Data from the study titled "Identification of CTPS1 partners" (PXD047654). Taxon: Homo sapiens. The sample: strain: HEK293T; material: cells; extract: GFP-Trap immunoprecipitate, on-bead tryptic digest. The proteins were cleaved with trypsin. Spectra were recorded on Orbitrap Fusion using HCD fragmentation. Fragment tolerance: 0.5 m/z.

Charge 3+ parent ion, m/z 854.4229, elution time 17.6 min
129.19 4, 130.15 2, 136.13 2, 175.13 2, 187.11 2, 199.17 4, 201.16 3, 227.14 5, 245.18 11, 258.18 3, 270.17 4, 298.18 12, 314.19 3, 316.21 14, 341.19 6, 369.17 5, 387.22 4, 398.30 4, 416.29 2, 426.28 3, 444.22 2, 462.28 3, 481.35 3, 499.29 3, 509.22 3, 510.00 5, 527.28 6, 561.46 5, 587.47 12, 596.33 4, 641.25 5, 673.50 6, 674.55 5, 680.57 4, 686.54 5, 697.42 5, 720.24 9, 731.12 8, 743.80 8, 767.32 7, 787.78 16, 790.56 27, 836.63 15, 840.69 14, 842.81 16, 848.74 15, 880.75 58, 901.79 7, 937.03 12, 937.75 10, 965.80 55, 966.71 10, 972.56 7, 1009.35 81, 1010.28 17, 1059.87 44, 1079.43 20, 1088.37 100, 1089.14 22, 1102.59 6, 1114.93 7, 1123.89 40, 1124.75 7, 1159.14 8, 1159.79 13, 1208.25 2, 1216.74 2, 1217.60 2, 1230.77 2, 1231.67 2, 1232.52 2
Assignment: EDAAGTSGLGELNSREQTNQSLRK, 99%
Modified residues: none; Error: -0.3 ppm; Explained intensity: 64%; Cleavages seen: 11 of 23; Protein match: G patch domain-containing protein 4 (GPATCH4, Q5T3I0); Position in protein: 266-289; Species: Homo sapiens; Residues the ladder does not order: S7-G8, G10-E11, N13-S21, L22-K24
Fragment matches: 416.29 y3+ | 731.12 y12++ | 787.78 y13++ | 880.75 y15++ | 587.47 y15+++ | 937.03 y16++ | 1009.35 y18++ | 1059.87 y19++ | 1088.37 y20++ | 1123.89 y21++ | 1159.14 y22++ | 1216.74 y23++ | 245.18 b2+ | 316.21 b3+ | 387.22 b4+ | 444.22 b5+ | 129.19 y1-H2O+ | 398.30 y3-H2O+ | 227.14 b2-H2O+ | 298.18 b3-H2O+ | 369.17 b4-H2O+ | 426.28 b5-H2O+ | 527.28 b6-H2O+ | 965.80 y17++ or b19++ | 1079.43 y20-H2O++ or y20-NH3++ | 848.74 prec-H2O+++